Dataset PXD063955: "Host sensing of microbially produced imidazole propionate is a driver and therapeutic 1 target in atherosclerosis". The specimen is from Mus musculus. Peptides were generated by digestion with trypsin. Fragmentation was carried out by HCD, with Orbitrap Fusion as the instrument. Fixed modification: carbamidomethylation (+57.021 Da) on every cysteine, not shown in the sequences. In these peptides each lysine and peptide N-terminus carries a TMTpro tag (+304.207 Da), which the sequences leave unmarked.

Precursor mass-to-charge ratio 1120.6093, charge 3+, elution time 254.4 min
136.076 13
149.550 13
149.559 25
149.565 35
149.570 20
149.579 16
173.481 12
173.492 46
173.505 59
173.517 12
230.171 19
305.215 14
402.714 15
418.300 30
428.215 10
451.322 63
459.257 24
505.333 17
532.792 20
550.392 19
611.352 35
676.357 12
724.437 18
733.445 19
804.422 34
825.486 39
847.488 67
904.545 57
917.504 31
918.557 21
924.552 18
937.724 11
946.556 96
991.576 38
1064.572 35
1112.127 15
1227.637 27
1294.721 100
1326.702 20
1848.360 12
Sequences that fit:
#1 NEQQLFYVSQPGSSVVTSLSPGEAVK (prob. 0.90)
Molecular formula: C137[13C]14H241N33[15N]4O48
Theoretical neutral mass: 3358.7906 Da
Precursor error: +4.6 ppm
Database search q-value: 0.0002
Protein match: Double-strand break repair protein MRE11 (Mre11, Q61216)
Position in protein: 256-281
Measured neutral mass: 3358.806 Da
Residues whose order the peaks leave open: N1-Q3, S9-L19, P21-A24
Fragment annotation: 136.076 is immonium Y, 305.215 is tag ion, 428.215 is int PGSSV, 451.322 is y1, 550.392 is y2, 676.357 is b3, 733.445 is y4-NH3, 804.422 is b4, 904.545 is y6, 917.504 is b5, 991.576 is y7, 1064.572 is b6, 1227.637 is b7, 1326.702 is b8
Probably co-isolated: LSVENVPCIVTLCK, 2+, precursor 1120.63. Ions: 505.333 is b2, 611.352 is y2, 724.437 is y3, 825.486 is y4, 847.488 is b5, 924.552 is y5, 946.556 is b6, 1294.721 is y8